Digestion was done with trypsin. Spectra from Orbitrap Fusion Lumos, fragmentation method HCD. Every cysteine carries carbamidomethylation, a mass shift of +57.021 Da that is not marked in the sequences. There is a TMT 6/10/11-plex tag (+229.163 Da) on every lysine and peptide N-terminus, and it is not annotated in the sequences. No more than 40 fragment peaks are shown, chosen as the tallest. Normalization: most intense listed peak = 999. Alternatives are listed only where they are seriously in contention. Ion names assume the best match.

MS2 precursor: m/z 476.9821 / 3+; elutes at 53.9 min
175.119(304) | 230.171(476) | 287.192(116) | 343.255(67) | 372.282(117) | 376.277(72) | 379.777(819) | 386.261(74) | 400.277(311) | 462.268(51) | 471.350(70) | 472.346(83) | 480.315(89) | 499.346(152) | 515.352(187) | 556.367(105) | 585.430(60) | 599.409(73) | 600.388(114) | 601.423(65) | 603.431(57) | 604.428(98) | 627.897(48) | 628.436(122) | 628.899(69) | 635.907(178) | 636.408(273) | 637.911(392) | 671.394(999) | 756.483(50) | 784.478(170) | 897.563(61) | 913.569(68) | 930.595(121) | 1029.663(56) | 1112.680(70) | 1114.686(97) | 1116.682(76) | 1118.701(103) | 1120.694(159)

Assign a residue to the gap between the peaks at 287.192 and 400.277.
The observed gap, 113.085, agrees with the residue mass of leucine or isoleucine (L/I), 113.084.

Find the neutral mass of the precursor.
In daltons, 1427.924, from (m/z − 1.00728) × 3.

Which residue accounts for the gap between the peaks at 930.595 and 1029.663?
The gap comes to 99.068. The residue that fits is valine (V), residue mass 99.068.

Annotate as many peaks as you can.
y1 +R 175.119
y4^2 +IIK 379.777
y6 +GD 930.595
y7 +V 1029.663
b1 +G 287.192
b2 +L 400.277
b3 +V 499.346
b4 +G 556.367
b5 +D 671.394
b6 +I 784.478
b7 +I 897.563
y2-NH3 515.352
y3-NH3 628.436
y6-NH3 913.569
a2 372.282
a3 471.350
a6 756.483
whole tag 230.171

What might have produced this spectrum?
1. GLVGDIIKR: 99%

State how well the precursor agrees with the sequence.
From the calculated m/z, 476.9816, an error of +1.0 ppm follows.

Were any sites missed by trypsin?
After K8; 1 in total.

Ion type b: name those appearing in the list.
b1, b2, b3, b4, b5, b6 and b7.

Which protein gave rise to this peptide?
Nucleoside diphosphate kinase (LOC100765627, G3HBD3), residues 19 to 27.